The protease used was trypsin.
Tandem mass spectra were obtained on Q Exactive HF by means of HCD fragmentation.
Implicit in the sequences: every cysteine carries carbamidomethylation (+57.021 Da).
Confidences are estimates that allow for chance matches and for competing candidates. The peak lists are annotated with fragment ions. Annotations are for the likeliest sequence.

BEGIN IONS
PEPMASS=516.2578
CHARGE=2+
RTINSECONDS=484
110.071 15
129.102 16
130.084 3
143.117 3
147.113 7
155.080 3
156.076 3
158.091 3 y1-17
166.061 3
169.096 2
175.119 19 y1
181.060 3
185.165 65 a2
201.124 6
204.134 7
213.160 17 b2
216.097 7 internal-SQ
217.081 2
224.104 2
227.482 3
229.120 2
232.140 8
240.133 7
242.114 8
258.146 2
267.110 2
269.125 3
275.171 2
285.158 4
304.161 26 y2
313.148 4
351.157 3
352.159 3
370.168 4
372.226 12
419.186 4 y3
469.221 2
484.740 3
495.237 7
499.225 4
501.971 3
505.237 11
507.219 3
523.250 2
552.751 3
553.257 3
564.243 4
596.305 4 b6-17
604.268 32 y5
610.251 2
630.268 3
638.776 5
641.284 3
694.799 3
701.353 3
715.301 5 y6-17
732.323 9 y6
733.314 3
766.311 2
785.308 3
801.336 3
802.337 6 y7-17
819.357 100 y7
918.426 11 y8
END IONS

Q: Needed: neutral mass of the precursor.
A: It is 1030.501 Da, since (m/z − 1.00728) × 2 gives that value.

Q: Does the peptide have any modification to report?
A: No, none to report.

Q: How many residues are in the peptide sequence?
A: 9 residues long.

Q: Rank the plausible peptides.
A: LVSQGQDER, 99%